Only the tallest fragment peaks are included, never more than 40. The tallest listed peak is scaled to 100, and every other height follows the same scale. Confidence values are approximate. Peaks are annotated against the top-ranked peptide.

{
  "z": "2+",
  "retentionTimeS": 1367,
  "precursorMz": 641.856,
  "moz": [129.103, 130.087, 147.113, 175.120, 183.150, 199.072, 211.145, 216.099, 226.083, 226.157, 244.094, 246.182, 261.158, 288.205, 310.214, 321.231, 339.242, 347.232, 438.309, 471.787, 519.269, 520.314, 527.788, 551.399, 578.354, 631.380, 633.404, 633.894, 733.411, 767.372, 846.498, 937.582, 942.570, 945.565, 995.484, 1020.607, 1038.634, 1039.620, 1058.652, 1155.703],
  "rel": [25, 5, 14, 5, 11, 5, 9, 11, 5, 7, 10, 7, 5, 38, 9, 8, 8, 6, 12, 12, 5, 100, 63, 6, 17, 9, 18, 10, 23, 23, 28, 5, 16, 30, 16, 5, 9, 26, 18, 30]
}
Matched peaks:
y1-H2O+: 129.103
y1-NH3+: 130.087
y1+: 147.113
a2+: 216.099
b2-H2O+: 226.083
b2+: 244.094
y2+: 261.158
y9++: 471.787
y10++: 520.314
y6+: 631.380
y9+: 942.570
y10+: 1039.620
Likeliest peptide: NEPPTIAVSINK - very likely
Modifications: none | Elemental formula: C56H95N15O19 | Theoretical neutral mass: 1281.6929 Da | Intensity explained: 36% | Bond coverage: 5 of 11 | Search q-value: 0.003 | Order taken from the database: N1-E2, P4-I6, A7-I10

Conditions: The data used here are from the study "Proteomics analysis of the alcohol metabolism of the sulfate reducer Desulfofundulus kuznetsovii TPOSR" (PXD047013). The sample material stems from Desulfofundulus sp. TPOSR. Conditions of this sample: strain: TPOSR (DSM 110707); genome: GCF_011393055.1; material: cells; treatment: lactate (20 mM) as electron donor; time: mid-exponential phase. Protein digestion was performed with trypsin. For these measurements the instrument was Orbitrap Exploris 480 and fragmentation was done by HCD.